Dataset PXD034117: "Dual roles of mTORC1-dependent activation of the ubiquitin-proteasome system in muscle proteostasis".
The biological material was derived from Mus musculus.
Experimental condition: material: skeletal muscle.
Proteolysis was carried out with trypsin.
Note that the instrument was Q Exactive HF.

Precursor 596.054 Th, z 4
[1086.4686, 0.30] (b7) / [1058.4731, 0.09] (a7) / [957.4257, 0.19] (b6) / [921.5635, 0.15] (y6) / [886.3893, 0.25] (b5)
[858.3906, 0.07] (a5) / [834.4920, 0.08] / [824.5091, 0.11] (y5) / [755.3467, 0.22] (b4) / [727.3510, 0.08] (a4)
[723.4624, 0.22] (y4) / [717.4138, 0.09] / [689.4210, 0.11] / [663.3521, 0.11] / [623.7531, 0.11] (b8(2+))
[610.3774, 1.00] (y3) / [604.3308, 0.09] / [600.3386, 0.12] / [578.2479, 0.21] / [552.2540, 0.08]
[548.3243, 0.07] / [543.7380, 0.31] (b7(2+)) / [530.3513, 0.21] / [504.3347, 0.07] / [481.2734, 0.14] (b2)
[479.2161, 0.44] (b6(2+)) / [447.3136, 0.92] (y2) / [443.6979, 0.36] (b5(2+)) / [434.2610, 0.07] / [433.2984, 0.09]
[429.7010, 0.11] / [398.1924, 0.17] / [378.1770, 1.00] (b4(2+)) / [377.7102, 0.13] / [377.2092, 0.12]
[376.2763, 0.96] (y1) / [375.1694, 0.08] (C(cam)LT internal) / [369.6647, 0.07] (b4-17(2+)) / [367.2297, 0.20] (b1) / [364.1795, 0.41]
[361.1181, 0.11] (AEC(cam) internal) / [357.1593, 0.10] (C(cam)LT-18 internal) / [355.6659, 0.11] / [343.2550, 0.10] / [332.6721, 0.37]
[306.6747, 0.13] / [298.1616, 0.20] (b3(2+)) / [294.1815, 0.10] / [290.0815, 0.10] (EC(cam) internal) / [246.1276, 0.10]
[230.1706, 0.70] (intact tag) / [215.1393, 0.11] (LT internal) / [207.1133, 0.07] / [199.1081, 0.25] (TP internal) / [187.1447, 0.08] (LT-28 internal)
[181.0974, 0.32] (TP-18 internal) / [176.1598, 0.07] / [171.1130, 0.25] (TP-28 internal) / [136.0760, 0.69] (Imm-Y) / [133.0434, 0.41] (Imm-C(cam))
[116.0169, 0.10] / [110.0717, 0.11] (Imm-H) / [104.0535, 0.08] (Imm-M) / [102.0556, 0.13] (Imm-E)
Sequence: (tmt)-HNNC(cam)MAEC(cam)LTPTIYAK(tmt), 99%
Calculated mass: 2380.1743 Da | Share of listed intensity explained: 76% | Backbone bonds with an ion: 14 of 15 | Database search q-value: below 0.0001 | Protein's organism: Mus musculus | Order not fixed by the main ion series: L9-T10